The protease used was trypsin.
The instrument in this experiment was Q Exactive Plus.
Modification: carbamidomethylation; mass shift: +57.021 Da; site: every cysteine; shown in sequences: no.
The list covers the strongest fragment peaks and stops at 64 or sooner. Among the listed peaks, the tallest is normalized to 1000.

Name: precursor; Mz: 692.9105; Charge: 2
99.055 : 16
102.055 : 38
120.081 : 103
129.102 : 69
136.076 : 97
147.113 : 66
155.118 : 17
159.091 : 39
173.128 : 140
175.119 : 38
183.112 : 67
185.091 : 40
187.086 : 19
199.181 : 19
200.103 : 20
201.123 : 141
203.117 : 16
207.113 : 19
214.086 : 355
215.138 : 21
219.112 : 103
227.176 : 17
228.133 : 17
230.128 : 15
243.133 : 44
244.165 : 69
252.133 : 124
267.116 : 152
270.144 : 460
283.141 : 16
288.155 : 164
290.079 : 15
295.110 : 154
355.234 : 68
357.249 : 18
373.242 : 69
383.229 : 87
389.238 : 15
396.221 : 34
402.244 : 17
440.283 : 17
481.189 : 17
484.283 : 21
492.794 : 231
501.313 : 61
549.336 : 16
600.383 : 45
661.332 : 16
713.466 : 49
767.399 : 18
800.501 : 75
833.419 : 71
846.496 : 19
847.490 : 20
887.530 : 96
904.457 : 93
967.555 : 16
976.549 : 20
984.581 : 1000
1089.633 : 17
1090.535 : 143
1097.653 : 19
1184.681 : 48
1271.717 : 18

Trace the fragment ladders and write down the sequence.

The precursor ion (m/z 692.9105, charge 2+) has a neutral mass of 1383.806 Da.

For the y series, read from the C-terminus and start from water plus a proton (19.018):
y1 175.119: +156.101 = R
y3 402.244: +227.125 = a gap that could be A + R, or L/I + N, or Q + V
y4 501.313: +99.069 = V
y5 600.383: +99.070 = V
y6 713.466: +113.083 = L/I
y7 800.501: +87.035 = S
y8 887.530: +87.029 = S
y9 984.581: +97.051 = P
y ion 1271.717: +287.136 = a gap that could be M + R, or T + W
MH+ exceeds the last y ion by 113.10, corresponding to L/I

The b ladder begins at 1.007 (a proton) and is read from the N-terminus:
b2 201.123: +200.116 = a gap that could be L/I + S, or T + V
b3 288.155: +87.032 = S

Across the two ladders, b 201.123 to the complement of y 1271.717: 87.02 = S
Across the two ladders, b 288.155 to the complement of y 984.581: 113.08 = L/I

Reading, N- to C-terminus: LSSLPSSLVV{227.125}R (unresolved stretches are given as masses). I and L are not distinguished.

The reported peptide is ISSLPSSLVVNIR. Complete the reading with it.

Gap 227.125 -> NI (227.127)
Peptide mass: 1383.809 Da (calculated).

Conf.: very strong
Fragment matches: 173.128 (a2), 175.119 (y1), 183.112 (b2-18), 185.091 (int PS), 201.123 (b2), 228.133 (int NI), 270.144 (b3-18), 288.155 (b3), 383.229 (b4-18), 402.244 (y3), 484.283 (y4-17), 492.794 (y9(2+)), 501.313 (y4), 549.336 (y10(2+)), 600.383 (y5), 713.466 (y6), 800.501 (y7), 887.530 (y8), 967.555 (y9-17), 984.581 (y9), 1271.717 (y12)